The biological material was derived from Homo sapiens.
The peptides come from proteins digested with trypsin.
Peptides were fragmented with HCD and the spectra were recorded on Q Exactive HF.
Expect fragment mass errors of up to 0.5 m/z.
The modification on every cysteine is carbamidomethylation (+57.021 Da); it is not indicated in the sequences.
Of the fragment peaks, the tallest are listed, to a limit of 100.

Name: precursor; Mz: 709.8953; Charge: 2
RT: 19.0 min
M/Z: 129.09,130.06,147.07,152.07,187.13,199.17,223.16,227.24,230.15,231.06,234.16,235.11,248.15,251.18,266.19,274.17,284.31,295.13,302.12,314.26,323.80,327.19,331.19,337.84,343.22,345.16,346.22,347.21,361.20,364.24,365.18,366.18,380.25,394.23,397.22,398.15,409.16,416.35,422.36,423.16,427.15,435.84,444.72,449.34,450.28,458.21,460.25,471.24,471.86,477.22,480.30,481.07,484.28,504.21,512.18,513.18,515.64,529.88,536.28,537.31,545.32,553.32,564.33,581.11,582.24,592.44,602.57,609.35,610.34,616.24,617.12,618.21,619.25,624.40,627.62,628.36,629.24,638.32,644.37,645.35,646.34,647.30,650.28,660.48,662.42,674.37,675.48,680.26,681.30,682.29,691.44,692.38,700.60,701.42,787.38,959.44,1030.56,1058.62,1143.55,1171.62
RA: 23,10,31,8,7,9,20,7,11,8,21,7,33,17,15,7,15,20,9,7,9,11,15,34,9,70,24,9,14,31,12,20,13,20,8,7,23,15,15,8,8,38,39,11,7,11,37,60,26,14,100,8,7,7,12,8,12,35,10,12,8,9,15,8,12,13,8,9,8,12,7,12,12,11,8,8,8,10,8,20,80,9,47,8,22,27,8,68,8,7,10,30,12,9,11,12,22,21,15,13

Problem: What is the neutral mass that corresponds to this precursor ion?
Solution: 1417.776 Da [(m/z − 1.00728) × 2].

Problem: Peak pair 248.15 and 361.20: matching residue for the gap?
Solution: Between the peaks lies a gap of 113.05, matching leucine or isoleucine (L/I), for which the residue mass is 113.08.

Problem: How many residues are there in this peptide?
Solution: Peptide length = 12 residues.

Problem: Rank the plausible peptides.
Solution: RHDQHITAVLTK
Posterior probability: 99%
Other possibilities: none in contention

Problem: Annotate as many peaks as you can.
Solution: a1 or y1-H2O at 129.09, y1 at 147.07, y2-H2O at 230.15, y2 at 248.15, a2 at 266.19, y3-H2O at 343.22, y3 at 361.20, b3 at 409.16, b7++ at 444.72, y4 at 460.25, b8++ at 480.30, b9++ at 529.88, b4 at 537.31, a5 at 646.34, b5 at 674.37, b5 isotope at 675.48, b6 at 787.38, b8 at 959.44, a9 at 1030.56, b9 at 1058.62, b10 at 1171.62

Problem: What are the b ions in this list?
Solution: b3, b4, b5, b6, b7, b8, b9 and b10.

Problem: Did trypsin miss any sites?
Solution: The number of missed sites is 1: after R1.

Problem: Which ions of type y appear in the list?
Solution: y1, y2, y3 and y4.

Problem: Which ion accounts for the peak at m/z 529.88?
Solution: m/z 529.88 = b9++; the first 9 residues (RHDQHITAV), charge 2+.